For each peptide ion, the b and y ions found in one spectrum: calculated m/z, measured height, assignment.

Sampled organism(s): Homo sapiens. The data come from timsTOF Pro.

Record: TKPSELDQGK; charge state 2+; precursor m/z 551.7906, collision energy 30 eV
447.220 <46> "y4"
560.304 <37> "y5"
689.346 <57> "y6"
776.378 <39> "y7"
873.431 <100> "y8"
899.447 <55> "b8"

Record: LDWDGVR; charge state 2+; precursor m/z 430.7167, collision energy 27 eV
331.209 <61> "y3"
446.236 <92> "y4"
530.225 <35> "b4"
632.315 <88> "y5"
747.342 <100> "y6"

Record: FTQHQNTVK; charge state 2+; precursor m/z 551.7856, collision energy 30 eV
347.229 <63> "y3"
461.272 <67> "y4"
514.241 <62> "b4"
589.330 <100> "y5"
726.389 <54> "y6"
756.342 <47> "b6"
854.448 <72> "y7"
857.390 <89> "b7"
956.458 <88> "b8"

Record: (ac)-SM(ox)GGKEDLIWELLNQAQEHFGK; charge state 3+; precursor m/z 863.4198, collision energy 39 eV
351.203 <35> "y3"
488.262 <32> "y4"
519.223 <9> "b5"
529.754 <43> "y9(2+)"
586.296 <46> "y10(2+)"
588.274 <29> "b10(2+)"
617.304 <37> "y5"
642.838 <45> "y11(2+)"
707.360 <54> "y12(2+)"
709.337 <25> "b12(2+)"
745.363 <33> "y6"
800.399 <48> "y13(2+)"
816.400 <100> "y7"
822.901 <54> "b14(2+)"
886.930 <25> "b15(2+)"
944.458 <40> "y8"
986.478 <16> "b17(2+)"
1050.999 <18> "b18(2+)"
1058.501 <19> "y9"
1119.528 <27> "b19(2+)"
1128.076 <39> "y19(2+)"
1156.587 <61> "y20(2+)"
1171.585 <46> "y10"
1304.583 <39> "b11"
1413.712 <29> "y12"
1644.794 <20> "b14"

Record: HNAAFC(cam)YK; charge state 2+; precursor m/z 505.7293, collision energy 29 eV
252.109 <54> "b2"
310.176 <25> "y2"
323.146 <69> "b3"
394.183 <72> "b4"
470.207 <56> "y3"
541.252 <47> "b5"
617.275 <45> "y4"
688.312 <79> "y5"
701.282 <50> "b6"
759.349 <47> "y6"
864.346 <31> "b7"
873.392 <100> "y7"

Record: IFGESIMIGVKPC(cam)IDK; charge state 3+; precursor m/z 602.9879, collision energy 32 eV
262.140 <62> "y2"
375.224 <53> "y3"
430.239 <86> "y7(2+)"
534.256 <43> "b5"
535.254 <55> "y4"
580.812 <54> "y10(2+)"
632.307 <100> "y5"
637.354 <62> "y11(2+)"
647.340 <21> "b6"
680.870 <66> "y12(2+)"
760.402 <25> "y6"
773.412 <53> "b14(2+)"
773.902 <89> "y14(2+)"
847.436 <71> "y15(2+)"
859.471 <45> "y7"
916.492 <55> "y8"
1029.576 <76> "y9"
1160.617 <14> "y10"
1273.701 <12> "y11"
1360.733 <69> "y12"